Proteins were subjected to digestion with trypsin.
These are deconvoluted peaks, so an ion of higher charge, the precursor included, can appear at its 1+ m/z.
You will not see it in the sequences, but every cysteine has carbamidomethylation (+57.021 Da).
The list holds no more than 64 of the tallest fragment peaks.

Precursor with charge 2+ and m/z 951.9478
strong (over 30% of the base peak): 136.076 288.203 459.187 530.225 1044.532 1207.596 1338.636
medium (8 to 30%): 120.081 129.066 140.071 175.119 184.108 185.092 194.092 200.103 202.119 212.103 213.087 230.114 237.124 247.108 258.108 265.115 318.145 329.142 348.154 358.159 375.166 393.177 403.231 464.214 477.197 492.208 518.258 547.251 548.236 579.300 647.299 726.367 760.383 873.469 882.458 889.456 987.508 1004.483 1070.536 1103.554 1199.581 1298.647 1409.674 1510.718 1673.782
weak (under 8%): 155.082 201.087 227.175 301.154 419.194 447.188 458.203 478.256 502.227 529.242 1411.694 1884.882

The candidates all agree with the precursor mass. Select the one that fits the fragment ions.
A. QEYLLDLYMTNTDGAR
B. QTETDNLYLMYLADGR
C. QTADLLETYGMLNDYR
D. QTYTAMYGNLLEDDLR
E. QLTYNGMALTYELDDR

D fits best. The b and y ions that match come to 2 for A, 3 for B, 4 for C, 16 for D and 3 for E.

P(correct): 0.99
Explained peaks: 136.076 (imm. Y); 175.119 (y1); 202.119 (a2); 212.103 (b2-H2O); 213.087 (b2-NH3); 227.175 (internal LL); 230.114 (b2); 288.203 (y2); 358.159 (internal LED); 375.166 (b3-H2O); 393.177 (b3); 403.231 (y3); 477.197 (b4-NH3); 518.258 (y4); 547.251 (b5-H2O); 548.236 (b5-NH3); 647.299 (y5); 760.383 (y6); 873.469 (y7); 987.508 (y8); 1044.532 (y9); 1207.596 (y10); 1338.636 (y11); 1409.674 (y12); 1510.718 (y13); 1673.782 (y14)